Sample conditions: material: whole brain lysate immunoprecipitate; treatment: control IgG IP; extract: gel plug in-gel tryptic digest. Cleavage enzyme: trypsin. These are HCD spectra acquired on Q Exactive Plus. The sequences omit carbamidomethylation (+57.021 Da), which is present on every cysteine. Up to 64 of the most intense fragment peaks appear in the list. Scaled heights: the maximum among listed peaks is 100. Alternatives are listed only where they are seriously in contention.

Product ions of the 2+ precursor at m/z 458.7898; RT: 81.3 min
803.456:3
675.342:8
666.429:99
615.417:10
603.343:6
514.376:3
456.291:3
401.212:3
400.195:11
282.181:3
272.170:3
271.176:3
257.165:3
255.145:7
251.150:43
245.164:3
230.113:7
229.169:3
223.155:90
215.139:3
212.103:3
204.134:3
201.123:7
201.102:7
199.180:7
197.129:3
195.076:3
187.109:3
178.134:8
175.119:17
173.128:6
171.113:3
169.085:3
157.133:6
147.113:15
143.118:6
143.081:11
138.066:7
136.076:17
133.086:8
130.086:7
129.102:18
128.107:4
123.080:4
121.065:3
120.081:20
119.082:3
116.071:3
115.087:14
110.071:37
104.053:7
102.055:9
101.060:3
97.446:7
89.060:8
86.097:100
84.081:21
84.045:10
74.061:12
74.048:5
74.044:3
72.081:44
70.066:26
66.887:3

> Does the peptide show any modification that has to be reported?
Negative.

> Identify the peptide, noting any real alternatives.
HIPLALPR (90%)

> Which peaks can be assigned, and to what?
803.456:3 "unknown"
675.342:8 "unknown"
666.429:99 "y6"
615.417:10 "unknown"
603.343:6 "unknown"
514.376:3 "unknown"
456.291:3 "y4"
401.212:3 "unknown"
400.195:11 "unknown"
282.181:3 "int. PLA"
272.170:3 "y2"
271.176:3 "unknown"
257.165:3 "unknown"
255.145:7 "y2-NH3"
251.150:43 "b2"
245.164:3 "unknown"
230.113:7 "unknown"
229.169:3 "unknown"
223.155:90 "a2"
215.139:3 "unknown"
212.103:3 "unknown"
204.134:3 "unknown"
201.123:7 "unknown"
201.102:7 "unknown"
199.180:7 "unknown"
197.129:3 "unknown"
195.076:3 "unknown"
187.109:3 "unknown"
178.134:8 "unknown"
175.119:17 "y1"
173.128:6 "unknown"
171.113:3 "unknown"
169.085:3 "unknown"
157.133:6 "unknown"
147.113:15 "unknown"
143.118:6 "unknown"
143.081:11 "unknown"
138.066:7 "unknown"
136.076:17 "unknown"
133.086:8 "unknown"
130.086:7 "unknown"
129.102:18 "unknown"
128.107:4 "unknown"
123.080:4 "unknown"
121.065:3 "unknown"
120.081:20 "unknown"
119.082:3 "unknown"
116.071:3 "unknown"
115.087:14 "unknown"
110.071:37 "imm. H"
104.053:7 "unknown"
102.055:9 "unknown"
101.060:3 "unknown"
97.446:7 "unknown"
89.060:8 "unknown"
86.097:100 "imm. L/I"
84.081:21 "unknown"
84.045:10 "unknown"
74.061:12 "unknown"
74.048:5 "unknown"
74.044:3 "unknown"
72.081:44 "unknown"
70.066:26 "imm. P"
66.887:3 "unknown"

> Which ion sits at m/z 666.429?
mz=666.429; ion=y6; description=the last 6 residues (PLALPR), charge 1+